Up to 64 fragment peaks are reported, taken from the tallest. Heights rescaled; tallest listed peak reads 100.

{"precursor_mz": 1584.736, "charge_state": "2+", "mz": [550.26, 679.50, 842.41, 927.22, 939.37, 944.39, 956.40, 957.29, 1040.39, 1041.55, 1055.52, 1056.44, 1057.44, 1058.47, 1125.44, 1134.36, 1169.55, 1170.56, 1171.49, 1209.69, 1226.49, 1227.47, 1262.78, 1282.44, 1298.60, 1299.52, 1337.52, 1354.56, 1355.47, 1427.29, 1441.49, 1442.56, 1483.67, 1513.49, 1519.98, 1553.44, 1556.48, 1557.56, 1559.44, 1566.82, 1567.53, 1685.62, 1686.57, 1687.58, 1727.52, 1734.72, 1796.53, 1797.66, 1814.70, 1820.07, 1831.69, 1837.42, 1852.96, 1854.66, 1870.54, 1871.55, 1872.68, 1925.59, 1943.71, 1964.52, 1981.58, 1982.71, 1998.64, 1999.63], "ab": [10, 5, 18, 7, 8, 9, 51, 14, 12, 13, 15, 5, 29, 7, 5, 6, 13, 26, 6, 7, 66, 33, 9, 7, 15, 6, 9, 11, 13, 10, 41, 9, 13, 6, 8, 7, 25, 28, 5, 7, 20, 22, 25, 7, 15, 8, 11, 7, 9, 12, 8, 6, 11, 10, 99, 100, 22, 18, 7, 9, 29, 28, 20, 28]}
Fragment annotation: 550.26 (y(4)) | 679.50 (y(5)) | 842.41 (y(6)) | 927.22 (b(8)-NH3) | 939.37 (y(7)-NH3) | 944.39 (b(8)) | 956.40 (y(7)) | 957.29 (y(7) iso1) | 1040.39 (b(9)-NH3) | 1055.52 (y(8)) | 1057.44 (b(9)) | 1058.47 (b(9) iso1) | 1169.55 (y(9)) | 1170.56 (b(10)) | 1171.49 (b(10) iso1) | 1226.49 (y(10)) | 1227.47 (y(10) iso1) | 1298.60 (b(11)) | 1299.52 (b(11) iso1) | 1337.52 (b(12)-H2O or y(11)-NH3) | 1354.56 (y(11)) | 1355.47 (b(12)) | 1441.49 (y(12)) | 1442.56 (y(12) iso1) | 1483.67 (b(13)) | 1556.48 (y(13)) | 1557.56 (y(13) iso1) | 1685.62 (y(14)) | 1686.57 (y(14) iso1) | 1727.52 (b(15)) | 1814.70 (b(16)) | 1870.54 (y(16)) | 1871.55 (y(16) iso1) | 1998.64 (y(17)) | 1999.63 (b(18))
Potential peptides:
* LTDEEVEQLLQGQEDSQGNVNYEEFVR (99%)
PTMs: none; Chemical formula: C134H206N36O53; Theoretical neutral mass: 3167.4531 Da; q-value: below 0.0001; Protein match: EF-hand domain-containing protein (BEMITA_LOCUS14261, A0A9P0AQQ7); Position in protein: 121-147; Species: Bemisia tabaci; Observed mass: 3167.457 Da; Residues whose order the peaks leave open: L1-Q8, E24-R27

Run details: Taxonomy: Bemisia tabaci. Conditions of this sample: material: whole adult insects; medium: cotton seedlings. Enzyme used for proteolysis: trypsin. Data were collected on LTQ Orbitrap Velos. Fragment masses are of low resolution, good to about 0.5 m/z.